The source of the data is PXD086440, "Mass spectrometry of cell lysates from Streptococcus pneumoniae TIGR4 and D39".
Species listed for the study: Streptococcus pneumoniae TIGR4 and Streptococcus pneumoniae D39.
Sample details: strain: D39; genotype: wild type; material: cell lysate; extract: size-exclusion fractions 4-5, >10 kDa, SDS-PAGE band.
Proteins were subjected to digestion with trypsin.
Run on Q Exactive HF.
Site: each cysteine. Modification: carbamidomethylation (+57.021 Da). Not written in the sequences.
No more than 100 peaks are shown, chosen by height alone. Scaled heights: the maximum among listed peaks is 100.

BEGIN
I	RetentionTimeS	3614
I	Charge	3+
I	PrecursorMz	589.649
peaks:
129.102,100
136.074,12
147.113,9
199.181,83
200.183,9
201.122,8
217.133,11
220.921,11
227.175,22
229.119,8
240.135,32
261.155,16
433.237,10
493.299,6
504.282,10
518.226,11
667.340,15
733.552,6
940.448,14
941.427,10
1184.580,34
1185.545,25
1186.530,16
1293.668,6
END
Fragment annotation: 129.10 [y1-H2O]; 136.07 [immonium Y]; 147.11 [y1]; 199.18 [a2]; 200.18 [a2 isotope]; 201.12 [int(VE-CO)]; 227.18 [b2]; 229.12 [int(VE)]; 261.16 [y2]; 433.24 [y4]; 493.30 [b9++]; 504.28 [y5]; 518.23 [int(PFGTD)]; 667.34 [y6]; 940.45 [y9]; 1184.58 [y11]
Putative IDs:
#1 LIVEKPFGTDYATANK, probability 99%
Modified residues: none
Formula: C81H127N19O25
Calculated monoisotopic mass: 1765.9251 Da
Share of listed intensity explained: 76%
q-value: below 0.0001
From protein: Glucose-6-phosphate 1-dehydrogenase (zwf, A0A0H2ZNC9)
Residues: 143-158
Residues the ladder does not order: V3-K5, P6-F7, G8-T9, T13-A14